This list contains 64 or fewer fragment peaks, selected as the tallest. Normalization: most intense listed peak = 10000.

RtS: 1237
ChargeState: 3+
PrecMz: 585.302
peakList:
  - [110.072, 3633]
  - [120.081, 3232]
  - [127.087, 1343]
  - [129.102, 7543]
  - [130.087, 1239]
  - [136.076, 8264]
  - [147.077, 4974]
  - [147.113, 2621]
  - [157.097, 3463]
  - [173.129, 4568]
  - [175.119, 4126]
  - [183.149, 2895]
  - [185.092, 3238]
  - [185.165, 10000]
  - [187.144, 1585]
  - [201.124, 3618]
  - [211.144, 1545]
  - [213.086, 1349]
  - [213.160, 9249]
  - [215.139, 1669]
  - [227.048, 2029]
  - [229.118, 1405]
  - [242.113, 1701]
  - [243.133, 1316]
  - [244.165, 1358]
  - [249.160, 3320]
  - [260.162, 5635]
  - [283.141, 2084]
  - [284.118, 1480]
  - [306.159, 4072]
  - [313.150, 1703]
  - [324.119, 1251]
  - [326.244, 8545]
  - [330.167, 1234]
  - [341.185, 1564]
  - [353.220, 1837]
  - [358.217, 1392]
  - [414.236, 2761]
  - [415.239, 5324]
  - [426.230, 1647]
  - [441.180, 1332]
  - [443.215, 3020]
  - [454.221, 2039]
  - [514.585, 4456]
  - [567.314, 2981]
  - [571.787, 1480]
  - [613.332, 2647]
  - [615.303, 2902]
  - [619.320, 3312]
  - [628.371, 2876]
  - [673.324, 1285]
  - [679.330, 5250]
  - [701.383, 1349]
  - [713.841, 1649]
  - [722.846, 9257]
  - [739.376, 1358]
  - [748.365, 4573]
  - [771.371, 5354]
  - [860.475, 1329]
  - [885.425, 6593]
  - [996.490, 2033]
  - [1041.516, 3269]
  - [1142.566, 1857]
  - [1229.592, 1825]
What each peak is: 175.119: y1, 306.159: y2, 619.320: y5, 748.365: y6, 885.425: y7, 443.215: y7²⁺, 1041.516: y9, 1142.566: y10, 571.787: y10²⁺, 1229.592: y11, 615.303: y11²⁺, 679.330: y13²⁺, 722.846: y14²⁺, 771.371: y15²⁺, 514.585: y15³⁺, 213.160: b2, 713.841: y14-H2O²⁺, 185.165: a2, 242.113: int(PSG), 313.150: int(PSGA), 341.185: int(VPSG), 110.072: immonium H
Peptide candidates:
- IVPSGASTGVHEALEMR (prob. 99%)
Modified residues: none
Monoisotopic mass: 1752.8829 Da
Bonds covered: 11 of 16
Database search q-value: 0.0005
Order not fixed by the main ion series: I1-V2, G5-A6, G9-V10, A13-E15

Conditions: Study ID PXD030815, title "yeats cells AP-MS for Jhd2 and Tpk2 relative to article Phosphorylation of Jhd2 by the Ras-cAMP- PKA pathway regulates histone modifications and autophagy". The sample was sourced from Saccharomyces cerevisiae. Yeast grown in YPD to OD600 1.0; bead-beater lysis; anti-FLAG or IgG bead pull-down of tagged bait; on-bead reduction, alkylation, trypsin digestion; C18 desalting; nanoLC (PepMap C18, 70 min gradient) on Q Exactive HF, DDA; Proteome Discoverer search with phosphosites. The sample: material: affinity-purified protein complexes from cell lysate; medium: YPD rich medium; time: grown to OD600 1.0; extract: anti-FLAG or IgG bead affinity purification, on-bead trypsin digest. Digestion: trypsin. The mass spectrometer used was Q Exactive HF, with HCD as the fragmentation method.